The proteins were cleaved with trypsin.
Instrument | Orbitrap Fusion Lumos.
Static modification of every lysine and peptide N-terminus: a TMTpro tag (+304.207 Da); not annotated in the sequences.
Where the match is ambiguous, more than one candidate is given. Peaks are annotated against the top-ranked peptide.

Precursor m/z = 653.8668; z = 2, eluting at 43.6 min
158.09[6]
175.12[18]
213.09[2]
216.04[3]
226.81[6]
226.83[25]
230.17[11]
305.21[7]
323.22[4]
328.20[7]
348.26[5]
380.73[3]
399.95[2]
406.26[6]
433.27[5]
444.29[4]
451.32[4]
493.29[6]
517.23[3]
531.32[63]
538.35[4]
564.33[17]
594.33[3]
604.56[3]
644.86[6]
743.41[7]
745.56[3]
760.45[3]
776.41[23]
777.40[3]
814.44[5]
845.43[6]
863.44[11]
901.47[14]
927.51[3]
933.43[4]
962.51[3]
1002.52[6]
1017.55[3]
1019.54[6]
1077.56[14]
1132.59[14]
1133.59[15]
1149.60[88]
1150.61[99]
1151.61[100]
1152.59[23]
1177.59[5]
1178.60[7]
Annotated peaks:
* 158.09 = y1-NH3+
* 175.12 = y1+
* 305.21 = intact tag
* 328.20 = y3-NH3+
* 406.26 = b1+
* 444.29 = y4+
* 493.29 = b2+
* 531.32 = y5+
* 564.33 = b3+
* 644.86 = precursor-H2O++
* 743.41 = y7+
* 776.41 = b5+
* 814.44 = y8+
* 845.43 = b6-H2O+
* 863.44 = b6+
* 901.47 = y9+
* 962.51 = b7+
* 1019.54 = b8+
Candidate peptides: {"TSAPDSVGLR": "99%"}
Formula: C49[13C]7H96N14[15N]2O19; Precursor mass error: -1.7 ppm; Cleavages seen: 8 of 9; Measured neutral mass: 1305.719 Da; Termini: one end was not made by the enzyme